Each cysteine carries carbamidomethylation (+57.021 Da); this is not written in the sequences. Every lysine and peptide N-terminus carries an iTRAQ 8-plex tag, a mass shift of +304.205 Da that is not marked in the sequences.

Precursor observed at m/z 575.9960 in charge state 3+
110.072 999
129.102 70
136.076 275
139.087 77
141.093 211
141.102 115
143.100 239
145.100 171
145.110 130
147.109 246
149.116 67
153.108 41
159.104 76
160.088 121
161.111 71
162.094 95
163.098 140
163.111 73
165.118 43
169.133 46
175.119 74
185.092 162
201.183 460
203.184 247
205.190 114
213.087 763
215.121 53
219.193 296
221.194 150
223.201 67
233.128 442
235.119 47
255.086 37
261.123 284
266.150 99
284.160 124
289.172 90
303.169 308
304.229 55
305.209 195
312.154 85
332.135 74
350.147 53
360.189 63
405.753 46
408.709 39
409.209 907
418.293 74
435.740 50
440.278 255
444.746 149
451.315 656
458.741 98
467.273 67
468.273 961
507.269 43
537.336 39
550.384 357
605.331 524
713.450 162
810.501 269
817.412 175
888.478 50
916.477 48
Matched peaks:
* 451.315 = y1 +K
* 550.384 = y2 +V
* 713.450 = y3 +Y
* 810.501 = y4 +P
* 405.753 = y4 2+
* 468.273 = b1 +Y
* 605.331 = b2 +H
* 303.169 = b2 2+
* 817.412 = b4 +PD
* 409.209 = b4 2+
* 916.477 = b5 +V
* 458.741 = b5 2+
* 507.269 = b6 2+ +P
* 440.278 = a1
* 888.478 = a5
* 185.092 = int PD-CO
* 213.087 = int PD
* 233.128 = int PY-CO
* 235.119 = int HP
* 261.123 = int PY
* 312.154 = int PDV
* 350.147 = int HPD
* 360.189 = int VPY
* 110.072 = immonium H
* 136.076 = immonium Y
* 305.209 = whole tag
Assignment: YHPDVPYVK, confident, 99%
Modified residues: only the fixed ones | Error: -2.9 ppm | Intensity explained: 65% | Protein: Band 3 anion transport protein (SLC4A1, P02730) | Residues: 818-826 | Organism: Homo sapiens | Observed mass: 1724.966 Da | Residues whose order the peaks leave open: P3-D4

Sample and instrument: Species sampled: Homo sapiens. The study looks for proteins that differ in uterosacral ligament connective tissue between women with pelvic organ prolapse and control women. Tissue from four prolapse patients and four controls was labelled with iTRAQ, and the labelled samples were pooled and analysed together; candidates were checked by western blot. Recorded for this sample: material: uterosacral ligament connective tissue. The protease used was trypsin. Recorded on Q Exactive.